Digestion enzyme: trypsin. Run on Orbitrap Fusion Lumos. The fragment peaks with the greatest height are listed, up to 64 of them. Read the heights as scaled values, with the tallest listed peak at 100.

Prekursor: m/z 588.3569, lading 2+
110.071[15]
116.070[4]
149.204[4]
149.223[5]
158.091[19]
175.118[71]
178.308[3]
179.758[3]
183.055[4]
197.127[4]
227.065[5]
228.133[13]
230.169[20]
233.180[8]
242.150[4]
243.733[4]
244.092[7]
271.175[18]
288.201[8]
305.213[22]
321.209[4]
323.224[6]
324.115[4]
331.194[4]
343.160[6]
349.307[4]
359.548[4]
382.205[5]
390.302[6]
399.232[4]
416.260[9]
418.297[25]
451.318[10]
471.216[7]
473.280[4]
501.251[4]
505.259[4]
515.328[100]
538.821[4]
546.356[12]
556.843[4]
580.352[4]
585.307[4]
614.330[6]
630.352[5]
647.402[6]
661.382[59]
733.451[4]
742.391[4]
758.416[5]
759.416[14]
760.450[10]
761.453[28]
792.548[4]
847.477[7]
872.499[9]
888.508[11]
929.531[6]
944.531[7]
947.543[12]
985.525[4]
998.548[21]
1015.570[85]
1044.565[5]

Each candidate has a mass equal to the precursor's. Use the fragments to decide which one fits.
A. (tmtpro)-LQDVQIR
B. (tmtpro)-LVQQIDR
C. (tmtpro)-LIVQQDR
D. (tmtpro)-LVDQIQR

A fits best.

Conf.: 99%
What each peak is: 158.091 is y1-NH3, 175.118 is y1, 228.133 is int(VQ), 242.150 is int(QI), 244.092 is int(QD), 271.175 is y2-NH3, 288.201 is y2, 305.213 is tag ion, 343.160 is int(QDV), 390.302 is a1, 399.232 is y3-NH3, 416.260 is y3, 418.297 is b1, 471.216 is int(QDVQ), 515.328 is y4, 546.356 is b2, 630.352 is y5, 661.382 is b3, 758.416 is y6, 760.450 is b4, 888.508 is b5